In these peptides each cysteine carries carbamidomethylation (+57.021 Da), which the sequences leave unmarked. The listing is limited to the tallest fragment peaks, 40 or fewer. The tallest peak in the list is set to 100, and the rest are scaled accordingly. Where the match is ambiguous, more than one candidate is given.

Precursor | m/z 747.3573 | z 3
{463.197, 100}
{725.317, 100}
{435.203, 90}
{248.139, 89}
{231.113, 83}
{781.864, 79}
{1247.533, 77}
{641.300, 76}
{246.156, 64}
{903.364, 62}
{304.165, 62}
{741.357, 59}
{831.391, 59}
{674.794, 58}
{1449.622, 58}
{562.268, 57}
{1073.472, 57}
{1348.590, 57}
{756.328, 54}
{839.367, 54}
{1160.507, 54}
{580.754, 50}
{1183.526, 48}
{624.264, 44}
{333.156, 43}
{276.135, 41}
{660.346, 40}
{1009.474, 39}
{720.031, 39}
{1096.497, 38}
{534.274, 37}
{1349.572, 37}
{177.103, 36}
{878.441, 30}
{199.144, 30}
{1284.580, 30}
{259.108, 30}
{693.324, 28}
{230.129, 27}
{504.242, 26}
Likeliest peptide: QFGFVVLTTSSGIM[+15.9949]DHEEAR
Confidence in the match: 0.99
Elemental formula: C97H150N26O33S | Theoretical neutral mass: 2239.0579 Da | Intensity explained: 80% | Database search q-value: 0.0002 | Source protein: 40S ribosomal protein S15a (RvY_00692-1, A0A1D1UE39) | Observed mass: 2239.050 Da | Order not shown by the fragments: Q1-F2, F4-V5, G12-I13, A19-R20
Peak labels:
463.197,b4-NH3
725.317,y13²⁺
248.139,a2
781.864,y14²⁺
1247.533,y11
641.300,y5
246.156,y2
903.364,y7
304.165,internal GFV
741.357,precursor-H2O³⁺
831.391,y15²⁺
674.794,y12²⁺
1449.622,y13
562.268,b5-NH3
1073.472,y9
1348.590,y12
756.328,y6
839.367,y7-CH4SO
1160.507,y10
580.754,y10²⁺
624.264,y11²⁺
333.156,b3
276.135,b2
660.346,b6-H2O
1009.474,y9-CH4SO
1096.497,y10-CH4SO
199.144,internal VV
1284.580,y12-CH4SO
259.108,b2-NH3
693.324,y13-CH4SO²⁺
504.242,y4

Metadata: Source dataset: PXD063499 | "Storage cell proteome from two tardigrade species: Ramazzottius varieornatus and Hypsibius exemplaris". Species in the dataset: Ramazzottius varieornatus and Hypsibius exemplaris. Recorded for this sample: material: storage cells; treatment: starved 48 h. For digestion, trypsin was used. MS instrument: Orbitrap Exploris 480 | fragmentation: HCD.